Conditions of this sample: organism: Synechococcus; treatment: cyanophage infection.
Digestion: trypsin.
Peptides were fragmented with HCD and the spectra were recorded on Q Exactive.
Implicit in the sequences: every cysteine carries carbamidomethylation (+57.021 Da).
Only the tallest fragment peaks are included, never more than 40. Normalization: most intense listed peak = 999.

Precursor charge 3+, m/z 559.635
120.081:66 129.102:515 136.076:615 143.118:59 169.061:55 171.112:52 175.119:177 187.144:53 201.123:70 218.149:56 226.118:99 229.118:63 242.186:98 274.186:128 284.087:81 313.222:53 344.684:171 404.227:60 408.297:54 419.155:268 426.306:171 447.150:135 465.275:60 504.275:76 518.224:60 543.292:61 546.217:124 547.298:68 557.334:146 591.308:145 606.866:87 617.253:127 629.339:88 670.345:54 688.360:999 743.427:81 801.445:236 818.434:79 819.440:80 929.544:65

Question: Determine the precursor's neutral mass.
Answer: In daltons, 1675.883, from (m/z − 1.00728) × 3.

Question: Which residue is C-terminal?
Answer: It is arginine (R).

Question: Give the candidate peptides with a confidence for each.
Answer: EGDYVALKLPSTEVR
Match probability: 0.99

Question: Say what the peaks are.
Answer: immonium Y (136.076) | internal VA-CO (143.118) | b2-H2O (169.061) | internal VA (171.112) | y1 (175.119) | internal EV-CO (201.123) | internal EV (229.118) | internal LK (242.186) | y2 (274.186) | b3-H2O (284.087) | internal ALK (313.222) | y6++ (344.684) | internal ALKL (426.306) | b4-H2O (447.150) | y8++ (465.275) | y4 (504.275) | b5-H2O (546.217) | y10++ (557.334) | y5 (591.308) | y11++ (606.866) | b6-H2O (617.253) | y6-H2O (670.345) | y6 (688.360) | y7 (801.445) | y8 (929.544)

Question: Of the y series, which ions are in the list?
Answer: y1, y2, y4, y5, y6, y7, y8, y10 and y11.

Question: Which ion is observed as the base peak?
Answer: m/z 688.360 is due to y6, that is, the last 6 residues (PSTEVR), charge 1+.